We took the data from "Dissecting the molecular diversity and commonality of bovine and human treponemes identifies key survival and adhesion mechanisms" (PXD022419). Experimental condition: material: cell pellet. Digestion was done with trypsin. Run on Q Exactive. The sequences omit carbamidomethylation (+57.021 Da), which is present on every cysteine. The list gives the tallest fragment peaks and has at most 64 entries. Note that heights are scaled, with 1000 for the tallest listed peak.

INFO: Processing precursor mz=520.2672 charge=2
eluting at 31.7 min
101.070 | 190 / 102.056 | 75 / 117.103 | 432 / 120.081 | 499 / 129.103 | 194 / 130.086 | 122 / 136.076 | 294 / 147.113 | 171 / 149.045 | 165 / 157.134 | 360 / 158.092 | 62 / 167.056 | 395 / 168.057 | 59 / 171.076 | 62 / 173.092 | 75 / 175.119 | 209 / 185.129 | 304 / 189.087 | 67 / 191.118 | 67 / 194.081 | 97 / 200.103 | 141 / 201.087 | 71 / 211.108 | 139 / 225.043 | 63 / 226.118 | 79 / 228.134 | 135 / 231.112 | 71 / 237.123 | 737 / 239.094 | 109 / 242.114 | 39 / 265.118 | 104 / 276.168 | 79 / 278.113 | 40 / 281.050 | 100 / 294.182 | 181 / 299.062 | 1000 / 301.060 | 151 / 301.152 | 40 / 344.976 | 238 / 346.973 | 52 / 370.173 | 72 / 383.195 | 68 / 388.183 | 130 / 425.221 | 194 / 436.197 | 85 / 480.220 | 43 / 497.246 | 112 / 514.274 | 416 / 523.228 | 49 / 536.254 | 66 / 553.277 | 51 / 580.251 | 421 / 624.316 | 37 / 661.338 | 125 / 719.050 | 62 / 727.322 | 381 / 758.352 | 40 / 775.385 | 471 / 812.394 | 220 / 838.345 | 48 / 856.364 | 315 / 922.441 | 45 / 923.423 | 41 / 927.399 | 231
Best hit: VQSTAQMFK
Confidence: almost certain
Mods: none; Precursor mass error: +2.9 ppm; Bond coverage: 6 of 8; Observed mass: 1038.520 Da
Explained peaks:
  147.113 y(1)
  294.182 y(2)
  425.221 y(3)
  553.277 y(4)
  624.316 y(5)
  812.394 y(7)
  228.134 b(2)
  129.103 y(1)-H2O
  130.086 y(1)-NH3
  536.254 y(4)-NH3
  922.441 y(8)-H2O
  923.423 y(8)-NH3
  211.108 b(2)-NH3
  101.070 imm(Q)
  120.081 imm(F)
Apparently also in the isolation window: LAEFGSCTR [z=2] - y(1) 175.119, b(2) 185.129, y(2) 276.168, y(3) 436.197, y(4) 523.228, y(5) 580.251, y(6) 727.322, y(7) 856.364, y(8) 927.399